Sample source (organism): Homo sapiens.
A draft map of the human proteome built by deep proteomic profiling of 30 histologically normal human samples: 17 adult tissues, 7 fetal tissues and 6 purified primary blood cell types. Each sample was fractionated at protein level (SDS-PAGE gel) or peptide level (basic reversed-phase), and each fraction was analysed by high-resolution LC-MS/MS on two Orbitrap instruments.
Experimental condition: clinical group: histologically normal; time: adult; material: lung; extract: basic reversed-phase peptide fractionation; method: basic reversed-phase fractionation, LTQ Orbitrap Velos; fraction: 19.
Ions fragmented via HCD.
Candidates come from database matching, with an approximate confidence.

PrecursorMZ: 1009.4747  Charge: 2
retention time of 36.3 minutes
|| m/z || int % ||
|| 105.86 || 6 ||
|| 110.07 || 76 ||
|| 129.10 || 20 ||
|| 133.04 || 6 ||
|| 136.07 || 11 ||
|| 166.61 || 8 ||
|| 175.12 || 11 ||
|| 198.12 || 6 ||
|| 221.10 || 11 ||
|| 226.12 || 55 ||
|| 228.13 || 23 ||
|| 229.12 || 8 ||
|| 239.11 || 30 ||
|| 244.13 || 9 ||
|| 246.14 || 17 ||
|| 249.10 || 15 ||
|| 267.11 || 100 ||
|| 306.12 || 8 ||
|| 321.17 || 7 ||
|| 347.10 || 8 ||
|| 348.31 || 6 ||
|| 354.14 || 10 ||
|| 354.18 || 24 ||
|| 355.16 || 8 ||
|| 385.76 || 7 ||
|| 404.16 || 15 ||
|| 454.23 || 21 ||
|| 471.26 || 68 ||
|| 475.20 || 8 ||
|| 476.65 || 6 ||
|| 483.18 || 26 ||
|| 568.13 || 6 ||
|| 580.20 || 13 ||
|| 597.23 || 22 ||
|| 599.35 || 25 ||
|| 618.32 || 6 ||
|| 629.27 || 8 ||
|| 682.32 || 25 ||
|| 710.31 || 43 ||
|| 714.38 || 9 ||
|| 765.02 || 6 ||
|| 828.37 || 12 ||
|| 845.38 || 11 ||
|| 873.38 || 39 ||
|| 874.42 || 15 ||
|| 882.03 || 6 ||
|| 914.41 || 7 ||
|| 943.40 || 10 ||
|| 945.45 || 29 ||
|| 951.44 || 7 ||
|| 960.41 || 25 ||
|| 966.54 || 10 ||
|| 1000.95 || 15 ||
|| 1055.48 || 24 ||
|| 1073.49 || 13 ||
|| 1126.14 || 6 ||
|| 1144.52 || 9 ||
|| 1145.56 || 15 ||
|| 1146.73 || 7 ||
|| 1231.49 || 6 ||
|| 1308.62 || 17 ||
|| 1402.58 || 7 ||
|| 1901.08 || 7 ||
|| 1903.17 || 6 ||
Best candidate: HESENLYSIAC[+57.0215]DKPQQV
Estimated confidence: 99%
Modified residues: carbamidomethylation on C11 | Molecular formula: C85H132N24O31S | Precursor mass error: +6.8 ppm | Intensity explained: 79% | Bond coverage: 13 of 16 | From protein: Collagen alpha-2(VI) chain (COL6A2, P12110) | Location: 767-783 | Species: Homo sapiens | Residues the ladder does not order: H1-E2, P14-Q15, Q16-V17
Labelled peaks: H immonium 110.07; C(cam) immonium 133.04; Y immonium 136.07; internal PQ-CO 198.12; internal PQ 226.12; y(2)-H2O 228.13; y(2)-NH3 229.12; a(2) 239.11; internal DK 244.13; y(2) 246.14; b(2)-H2O 249.10; b(2) 267.11; internal AC[+57.0215]D 347.10; b(3) 354.14; internal PQQ 354.18; internal C[+57.0215]DK 404.16; y(4)-NH3 454.23; y(4) 471.26; internal AC[+57.0215]DK 475.20; b(4) 483.18; b(5)-NH3 580.20; b(5) 597.23; y(5) 599.35; a(6) 682.32; b(6) 710.31; y(6) 714.38; a(7) 845.38; b(7) 873.38; y(8) 945.45; b(8) 960.41; p-NH3²⁺ 1000.95; b(9)-H2O 1055.48; b(9) 1073.49; b(10) 1144.52; y(10) 1145.56; y(11) 1308.62